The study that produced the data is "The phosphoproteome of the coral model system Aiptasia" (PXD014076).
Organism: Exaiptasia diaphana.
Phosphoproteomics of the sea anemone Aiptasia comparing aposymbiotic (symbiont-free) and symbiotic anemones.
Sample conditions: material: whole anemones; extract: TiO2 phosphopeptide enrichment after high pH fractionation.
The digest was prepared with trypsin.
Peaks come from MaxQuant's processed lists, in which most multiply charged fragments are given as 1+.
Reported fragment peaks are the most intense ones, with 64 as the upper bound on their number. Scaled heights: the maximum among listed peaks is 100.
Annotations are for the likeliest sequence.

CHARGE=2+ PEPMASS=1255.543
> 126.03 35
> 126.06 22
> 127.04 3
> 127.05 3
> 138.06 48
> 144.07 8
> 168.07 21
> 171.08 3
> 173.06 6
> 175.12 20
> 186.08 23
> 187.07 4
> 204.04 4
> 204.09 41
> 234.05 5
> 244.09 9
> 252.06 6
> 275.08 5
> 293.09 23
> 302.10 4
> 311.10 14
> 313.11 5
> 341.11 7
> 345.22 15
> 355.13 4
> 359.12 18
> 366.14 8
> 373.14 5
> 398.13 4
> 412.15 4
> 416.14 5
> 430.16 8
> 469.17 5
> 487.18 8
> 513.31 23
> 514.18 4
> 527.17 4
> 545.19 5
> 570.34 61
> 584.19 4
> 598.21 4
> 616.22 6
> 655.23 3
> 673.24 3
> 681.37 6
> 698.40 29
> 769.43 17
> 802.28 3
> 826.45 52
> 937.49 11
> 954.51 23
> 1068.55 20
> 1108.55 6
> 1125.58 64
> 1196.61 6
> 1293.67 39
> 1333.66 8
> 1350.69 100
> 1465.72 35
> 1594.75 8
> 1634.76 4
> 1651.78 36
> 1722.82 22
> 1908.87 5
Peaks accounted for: y1 +R at 175.12, y3 +GL at 345.22, y5 +PA at 513.31, y6 +G at 570.34, y7 +Q at 698.40, y8 +A at 769.43, y9 +G at 826.45, y10 +Q at 954.51, y11 +N at 1068.55, y12 +G at 1125.58, y13 +A at 1196.61, y14 +P at 1293.67, y15 +G at 1350.69, y16 +D at 1465.72, y17 +E at 1594.75, y18 +G at 1651.78, y19 +A at 1722.82, y21 +GE at 1908.87, b2 +N[+0.9840]G at 173.06, b3 +A at 244.09, b4 +N[+0.9840] at 359.12, b5 +G at 416.14, b6 +A at 487.18, y7-NH3 at 681.37, y10-NH3 at 937.49, y12-NH3 at 1108.55, y15-NH3 at 1333.66, y18-NH3 at 1634.76, b4-H2O at 341.11, b5-H2O at 398.13, b6-H2O at 469.17, b7-H2O at 584.19, int. AN[+0.9840] at 187.07, int. DGE at 302.10, int. ADGE at 373.14
Candidate: N[+0.9840]GAN[+0.9840]GADGEAGEDGPAGNQGAQGPAGLR - confident, 98%
Modified residues: deamidation on N1 and deamidation on N4
Monoisotopic mass: 2509.0702 Da
Bond coverage: 23 of 27
Observed mass: 2509.071 Da